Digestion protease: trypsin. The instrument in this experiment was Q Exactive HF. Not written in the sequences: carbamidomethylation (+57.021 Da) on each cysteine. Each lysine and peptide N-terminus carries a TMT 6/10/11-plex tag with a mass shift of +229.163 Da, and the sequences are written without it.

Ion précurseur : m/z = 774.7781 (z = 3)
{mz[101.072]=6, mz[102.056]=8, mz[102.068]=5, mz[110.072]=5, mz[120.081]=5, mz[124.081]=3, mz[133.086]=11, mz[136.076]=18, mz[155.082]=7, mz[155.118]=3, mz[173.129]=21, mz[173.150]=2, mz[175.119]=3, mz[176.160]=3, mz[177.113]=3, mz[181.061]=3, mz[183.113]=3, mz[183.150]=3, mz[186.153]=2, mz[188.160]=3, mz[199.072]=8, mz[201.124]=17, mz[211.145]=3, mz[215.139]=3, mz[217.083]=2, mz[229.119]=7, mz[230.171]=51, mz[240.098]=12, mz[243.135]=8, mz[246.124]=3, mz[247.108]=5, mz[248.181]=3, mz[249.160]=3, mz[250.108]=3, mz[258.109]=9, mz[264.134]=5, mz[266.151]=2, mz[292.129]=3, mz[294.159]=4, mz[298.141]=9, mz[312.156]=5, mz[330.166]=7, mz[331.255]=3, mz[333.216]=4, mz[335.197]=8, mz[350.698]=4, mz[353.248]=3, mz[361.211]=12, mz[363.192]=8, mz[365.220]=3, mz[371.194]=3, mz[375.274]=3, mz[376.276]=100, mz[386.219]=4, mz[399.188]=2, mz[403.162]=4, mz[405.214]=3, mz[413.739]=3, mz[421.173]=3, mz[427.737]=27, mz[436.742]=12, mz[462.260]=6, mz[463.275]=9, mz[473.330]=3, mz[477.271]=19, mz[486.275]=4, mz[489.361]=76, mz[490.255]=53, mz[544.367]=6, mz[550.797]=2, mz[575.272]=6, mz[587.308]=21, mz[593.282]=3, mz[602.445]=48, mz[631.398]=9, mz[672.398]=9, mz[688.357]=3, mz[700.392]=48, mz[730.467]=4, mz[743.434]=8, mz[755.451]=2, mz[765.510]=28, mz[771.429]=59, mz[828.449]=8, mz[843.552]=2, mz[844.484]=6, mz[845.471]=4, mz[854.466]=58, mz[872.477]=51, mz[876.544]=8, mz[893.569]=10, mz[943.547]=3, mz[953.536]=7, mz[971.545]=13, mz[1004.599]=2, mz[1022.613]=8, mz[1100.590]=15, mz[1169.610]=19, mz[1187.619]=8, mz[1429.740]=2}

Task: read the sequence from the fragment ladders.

Precursor m/z 774.7781, charge 3+, neutral mass 2321.312 Da.

y fragments, read from the C-terminus, starting with one water and one proton (19.018):
y1 376.276: +357.258 = K(+229.16)
y2 489.361: +113.085 = L/I
y3 602.445: +113.084 = L/I
y4 765.510: +163.065 = Y
y5 893.569: +128.059 = Q
y6 1022.613: +129.044 = E
Going from the last y ion to the whole peptide (MH+): 1299.71 = a gap that this step does not resolve

Reading from the N-terminal end, the b series starts at a proton (1.007):
b1 361.211: +360.204 = M with the terminal +229.16
b2 490.255: +129.044 = E
b3 587.308: +97.053 = P
b4 700.392: +113.084 = L/I
b5 771.429: +71.037 = A
b6 872.477: +101.048 = T
b7 971.545: +99.068 = V
b8 1100.590: +129.045 = E
b9 1187.619: +87.029 = S
b11 1429.740: +242.121 = a mass that would fit E + L/I, or N + Q

The complement of y 1022.613 lies 113.10 from b 1187.619: L/I

The peptide in the match is MEPLATVESLEQYLLK, at 2321.296 Da by calculation. Note that the steps do not separate L from I.

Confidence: confident, 99%
Fragment matches: 101.07 = immonium Q, 102.06 = immonium E, 136.08 = immonium Y, 173.13 = internal-TV-CO, 183.11 = internal-TV-H2O, 183.15 = internal-PL-CO, 199.07 = internal-ES-H2O, 201.12 = internal-TV, 211.15 = internal-PL, 215.14 = internal-LE-CO, 217.08 = internal-ES, 229.12 = internal-VE, 230.17 = whole tag, 240.10 = internal-EQ-H2O, 243.14 = internal-LE, 258.11 = internal-EQ, 264.13 = internal-QY-CO, 292.13 = internal-QY, 312.16 = internal-TVE-H2O, 330.17 = internal-TVE, 333.22 = a(1), 361.21 = b(1), 371.19 = internal-LEQ, 376.28 = y(1), 403.16 = internal-EQY-H2O, 405.21 = internal-QYL, 421.17 = internal-EQY, 462.26 = a(2), 489.36 = y(2), 490.26 = b(2), 587.31 = b(3), 602.45 = y(3), 672.40 = a(4), 700.39 = b(4), 743.43 = a(5), 765.51 = y(4), 771.43 = b(5), 844.48 = a(6), 854.47 = b(6)-H2O, 872.48 = b(6), 876.54 = y(5)-NH3, 893.57 = y(5), 943.55 = a(7), 953.54 = b(7)-H2O, 971.55 = b(7), 1004.60 = y(6)-H2O, 1022.61 = y(6), 1100.59 = b(8), 1169.61 = b(9)-H2O, 1187.62 = b(9), 1429.74 = b(11)